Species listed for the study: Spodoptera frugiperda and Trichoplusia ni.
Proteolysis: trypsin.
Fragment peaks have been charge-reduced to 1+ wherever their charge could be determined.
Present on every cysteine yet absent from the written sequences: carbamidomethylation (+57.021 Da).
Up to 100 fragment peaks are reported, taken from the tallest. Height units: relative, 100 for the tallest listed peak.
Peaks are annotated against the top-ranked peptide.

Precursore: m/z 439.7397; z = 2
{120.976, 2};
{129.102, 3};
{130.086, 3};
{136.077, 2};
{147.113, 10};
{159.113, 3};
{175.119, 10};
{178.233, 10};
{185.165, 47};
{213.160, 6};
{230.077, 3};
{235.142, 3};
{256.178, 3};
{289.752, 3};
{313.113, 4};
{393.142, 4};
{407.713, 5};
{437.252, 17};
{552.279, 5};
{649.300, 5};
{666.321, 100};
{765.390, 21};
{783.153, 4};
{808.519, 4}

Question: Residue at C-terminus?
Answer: Arginine, symbol R.

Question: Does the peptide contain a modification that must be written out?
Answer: The answer is no.

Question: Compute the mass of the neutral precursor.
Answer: By the relation M = (m/z − 1.00728) × 2, M is 877.465 Da.

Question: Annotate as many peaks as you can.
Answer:
m/z 175.119: y1
m/z 437.252: y3
m/z 552.279: y4
m/z 666.321: y5
m/z 765.390: y6
m/z 213.160: b2
m/z 256.178: y2-H2O
m/z 649.300: y5-NH3
m/z 185.165: a2
m/z 230.077: internal ND
m/z 393.142: internal NDY
m/z 136.077: Imm-Y

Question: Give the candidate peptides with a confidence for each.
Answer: LVNDYVR, probability 98%